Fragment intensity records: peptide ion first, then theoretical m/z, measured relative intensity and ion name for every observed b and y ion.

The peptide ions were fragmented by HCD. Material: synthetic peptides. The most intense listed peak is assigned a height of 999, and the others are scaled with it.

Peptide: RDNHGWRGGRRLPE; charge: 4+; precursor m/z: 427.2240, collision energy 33
148.060 143 y1
243.145 69 y6 3+
245.113 313 y2
262.122 132 b4 2+
272.135 322 b2
290.633 46 b5 2+
358.197 84 y3
386.178 326 b3
392.725 54 y7 2+
395.220 999 y10 3+
398.199 40 b10 3+
440.906 64 y11 3+
470.775 44 y8 2+
478.920 372 y12 3+
514.298 200 y4
517.263 156 y13 3+
580.259 40 b5
592.326 117 y10 2+

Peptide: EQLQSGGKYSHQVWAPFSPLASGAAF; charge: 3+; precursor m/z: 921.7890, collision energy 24
166.086 414 y1
237.123 597 y2
258.108 160 b2
308.160 44 y3
365.182 68 y4
371.193 56 b3
452.214 160 y5
499.251 61 b4
523.251 102 y6
586.283 25 b5
608.291 11 b11 2+
636.335 12 y7
672.321 338 b12 2+
721.855 162 b13 2+
733.388 211 y8
814.894 184 b14 2+
820.420 73 y9
828.421 149 b8
843.425 162 y16 2+
850.413 812 b15 2+
898.939 25 b16 2+
972.474 304 b17 2+
991.484 17 b9
1015.990 999 b18 2+
1064.541 172 y11
1078.516 19 b10
1089.542 12 y21 2+
1121.058 339 b20 2+
1133.058 25 y22 2+
1135.578 63 y12
1156.577 275 b21 2+
1197.087 12 y23 2+
1200.093 93 b22 2+
1215.575 31 b11
1228.603 116 b23 2+
1253.629 26 y24 2+
1264.122 237 b24 2+
1299.640 60 b25 2+
1321.658 16 y13
1442.702 42 b13
1628.782 34 b14
1699.819 85 b15

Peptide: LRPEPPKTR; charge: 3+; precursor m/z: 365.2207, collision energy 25
175.119 48 y1
248.648 83 b4 2+
251.161 138 y4 2+
270.192 81 b2
276.167 97 y2
297.174 40 b5 2+
299.687 999 y5 2+
404.262 139 y3
412.735 54 y7 2+
496.288 923 b4
501.314 608 y4
593.341 60 b5
598.367 72 y5

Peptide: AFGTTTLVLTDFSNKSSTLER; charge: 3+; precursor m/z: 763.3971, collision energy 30
175.119 232 y1
219.113 66 b2
276.134 33 b3
304.162 43 y2
377.182 118 b4
417.246 32 y3
467.751 47 y8 2+
478.230 36 b5
511.267 45 y9 2+
518.293 64 y4
579.277 94 b6
584.801 171 y10 2+
605.325 122 y5
642.315 144 y11 2+
692.357 317 y6
692.361 317 b7
692.839 410 y12 2+
749.381 914 y13 2+
798.915 999 y14 2+
798.917 999 b15 2+
820.452 63 y7
855.457 533 y15 2+
905.981 599 y16 2+
934.495 146 y8
956.505 399 y17 2+
1021.527 216 y9
1168.596 211 y10
1283.623 253 y11
1384.670 337 y12
1497.754 284 y13
1596.823 43 y14
1596.827 43 b15

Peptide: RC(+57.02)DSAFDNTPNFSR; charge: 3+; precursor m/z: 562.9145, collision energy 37
175.119 140 y1
262.151 100 y2
310.661 104 y5 2+
317.139 16 b2
409.219 118 y3
432.166 195 b3
519.198 216 b4
523.262 246 y4
590.235 633 b5
620.315 999 y5
721.363 49 y6
737.304 200 b6
852.331 480 b7
950.433 56 y8
966.373 198 b8

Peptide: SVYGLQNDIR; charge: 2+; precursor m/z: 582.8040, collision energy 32
175.119 203 y1
187.108 281 b2
288.203 240 y2
323.169 35 y5 2+
350.171 37 b3
379.711 45 y6 2+
403.230 48 y3
407.193 50 b4
489.754 135 y8 2+
517.273 298 y4
645.331 448 y5
758.416 244 y6
815.437 999 y7
978.500 847 y8

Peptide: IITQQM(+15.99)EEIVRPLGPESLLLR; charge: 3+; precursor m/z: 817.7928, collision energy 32
175.119 243 y1
227.175 539 b2
328.223 109 b3
601.403 102 y5
625.883 392 y11 2+
675.417 228 y12 2+
731.959 350 y13 2+
796.480 419 y14 2+
861.001 458 y15 2+
934.519 529 y16 2+
998.548 700 y17 2+
1062.578 280 y18 2+
1094.657 185 y10
1113.102 999 y19 2+

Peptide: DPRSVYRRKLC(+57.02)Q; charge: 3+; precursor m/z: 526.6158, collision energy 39
147.076 793 y1
307.107 341 y2
430.748 29 y6 2+
512.279 39 y7 2+
548.286 122 y4
579.828 35 b9 2+
605.330 999 y9 2+
636.370 286 b10 2+
704.387 113 y5

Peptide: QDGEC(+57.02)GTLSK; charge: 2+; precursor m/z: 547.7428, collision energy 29
147.113 792 y1
234.145 959 y2
244.093 188 b2
347.229 597 y3
430.157 126 b4
505.298 902 y5
665.329 999 y6
851.393 623 y8
966.420 173 y9

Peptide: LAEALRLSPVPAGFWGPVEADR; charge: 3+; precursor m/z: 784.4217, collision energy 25
175.119 44 y1
185.128 66 b2
314.171 27 b3
343.677 128 y6 2+
361.183 53 y3
372.188 33 y7 2+
427.758 64 b8 2+
465.227 146 y8 2+
476.285 120 b9 2+
490.226 43 y4
525.819 74 b10 2+
538.762 38 y9 2+
574.345 83 b11 2+
589.294 29 y5
609.864 34 b12 2+
638.375 134 b13 2+
651.317 999 y12 2+
686.347 379 y6
711.909 105 b14 2+
743.368 828 y7
749.378 29 y14 2+
767.477 54 b7
792.894 33 y15 2+
804.948 120 b15 2+
833.459 123 b16 2+
854.509 157 b8
929.448 406 y8
984.029 29 y18 2+
1050.631 919 b10
1076.516 91 y9
1084.068 40 y20 2+
1119.587 26 y21 2+
1133.537 157 y10
1204.575 75 y11
1218.720 49 b12
1275.742 102 b13
1301.627 198 y12
1422.810 172 b14

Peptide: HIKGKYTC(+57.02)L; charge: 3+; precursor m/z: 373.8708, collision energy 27
132.102 492 y1
251.150 290 b2
292.133 67 y2
364.216 73 b6 2+
414.740 420 b7 2+
436.267 250 b4
494.755 999 b8 2+
564.362 78 b5
727.425 62 b6

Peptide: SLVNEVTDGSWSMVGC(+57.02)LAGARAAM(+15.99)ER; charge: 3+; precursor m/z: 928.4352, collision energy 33
175.119 455 y1
201.123 999 b2
300.192 197 b3
414.235 169 b4
543.277 358 b5
593.271 50 y5
611.295 58 y11 2+
639.806 115 y12 2+
689.340 98 y13 2+
754.860 47 y14 2+
798.376 172 y15 2+
891.416 161 y16 2+
934.932 97 y17 2+
963.443 610 y18 2+
1020.956 178 y19 2+
1071.480 517 y20 2+
1121.014 196 y21 2+
1185.535 96 y22 2+
1242.557 115 y23 2+